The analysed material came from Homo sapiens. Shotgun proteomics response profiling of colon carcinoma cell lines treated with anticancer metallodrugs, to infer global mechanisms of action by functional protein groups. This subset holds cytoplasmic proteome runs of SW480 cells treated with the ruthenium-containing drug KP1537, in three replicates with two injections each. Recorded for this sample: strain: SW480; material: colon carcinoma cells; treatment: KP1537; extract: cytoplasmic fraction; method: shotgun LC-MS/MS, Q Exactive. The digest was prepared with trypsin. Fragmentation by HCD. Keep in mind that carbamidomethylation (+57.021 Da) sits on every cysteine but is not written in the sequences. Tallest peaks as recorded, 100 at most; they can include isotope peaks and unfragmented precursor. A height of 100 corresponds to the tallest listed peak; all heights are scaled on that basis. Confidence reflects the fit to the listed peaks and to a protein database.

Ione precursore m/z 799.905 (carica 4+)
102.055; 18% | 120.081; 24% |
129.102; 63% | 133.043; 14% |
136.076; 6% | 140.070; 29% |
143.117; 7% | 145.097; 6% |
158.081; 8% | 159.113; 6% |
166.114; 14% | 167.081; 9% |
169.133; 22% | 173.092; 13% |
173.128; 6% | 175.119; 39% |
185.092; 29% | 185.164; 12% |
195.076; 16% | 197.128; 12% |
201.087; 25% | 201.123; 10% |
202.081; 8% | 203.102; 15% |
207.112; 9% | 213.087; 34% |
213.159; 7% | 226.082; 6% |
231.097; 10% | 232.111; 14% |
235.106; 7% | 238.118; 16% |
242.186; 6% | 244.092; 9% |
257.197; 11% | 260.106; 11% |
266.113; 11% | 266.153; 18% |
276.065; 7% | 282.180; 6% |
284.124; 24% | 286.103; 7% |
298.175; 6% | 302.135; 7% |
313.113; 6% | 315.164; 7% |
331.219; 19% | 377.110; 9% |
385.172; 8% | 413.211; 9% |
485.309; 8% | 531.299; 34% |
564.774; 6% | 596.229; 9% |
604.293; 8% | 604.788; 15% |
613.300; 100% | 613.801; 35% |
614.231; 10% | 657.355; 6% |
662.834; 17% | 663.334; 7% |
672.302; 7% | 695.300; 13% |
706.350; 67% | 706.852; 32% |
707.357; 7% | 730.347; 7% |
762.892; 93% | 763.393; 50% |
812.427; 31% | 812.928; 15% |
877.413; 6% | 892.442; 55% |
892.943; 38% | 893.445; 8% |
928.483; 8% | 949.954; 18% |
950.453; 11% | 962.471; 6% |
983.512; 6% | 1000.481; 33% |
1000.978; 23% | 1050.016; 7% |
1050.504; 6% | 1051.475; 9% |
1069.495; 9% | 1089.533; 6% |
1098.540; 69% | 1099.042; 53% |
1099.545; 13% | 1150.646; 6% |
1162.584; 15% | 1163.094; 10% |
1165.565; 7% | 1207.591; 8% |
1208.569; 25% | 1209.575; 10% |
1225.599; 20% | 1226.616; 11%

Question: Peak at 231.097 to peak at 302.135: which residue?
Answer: A residue mass of 71.037, that of alanine (A), matches the observed gap of 71.038.

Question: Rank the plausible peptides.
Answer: ETAENSLKKPVTDCVISVPSFFTDAERR - almost certain, 99%

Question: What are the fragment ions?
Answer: a1 at 102.055, imm F at 120.081, imm C(cam) at 133.043, TA-CO internal at 145.097, y2++ at 166.114, PS-H2O internal at 167.081, PV-CO internal at 169.133, TA internal at 173.092, SL-CO internal at 173.128, y1 at 175.119, PS internal at 185.092, VI-CO internal at 185.164, PV internal at 197.128, AE internal at 201.087, SL internal at 201.123, NS internal at 202.081, a2 at 203.102, SF-CO internal at 207.112, b2-H2O at 213.087, VI internal at 213.159, EN-H2O internal at 226.082, b2 at 231.097, CV-CO internal at 232.111, SF internal at 235.106, LK internal at 242.186, EN internal at 244.092, KK internal at 257.197, CV internal at 260.106, y4++ at 266.153, DC internal at 276.065, b3-H2O at 284.124, PVT internal at 298.175, b3 at 302.135, NSL internal at 315.164, y2 at 331.219, TDC internal at 377.110, y4 at 531.299, y9++ at 564.774, y10-H2O++ at 604.293, y10-NH3++ at 604.788, y10++ at 613.300, y10++ isotope at 613.801, y11++ at 662.834, y11++ isotope at 663.334, PVTDCV internal at 672.302, PSFFTD internal at 695.300, y12++ at 706.350, y12++ isotope at 706.852, y12++ 2nd isotope at 707.357, y6-NH3 at 730.347, y13++ at 762.892, y13++ isotope at 763.393, y14++ at 812.427, y14++ isotope at 812.928, y7-NH3 at 877.413, y15++ at 892.442, y15++ isotope at 892.943, y15++ 2nd isotope at 893.445, y16++ at 949.954, y16++ isotope at 950.453, b9-H2O at 983.512, y17++ at 1000.481, y17++ isotope at 1000.978, y18++ at 1050.016, y19-H2O++ at 1089.533, y19++ at 1098.540, y19++ isotope at 1099.042, y19++ 2nd isotope at 1099.545, y20++ at 1162.584, y20++ isotope at 1163.094, y10-H2O at 1207.591, y10-NH3 at 1208.569, y10-NH3 isotope at 1209.575, y10 at 1225.599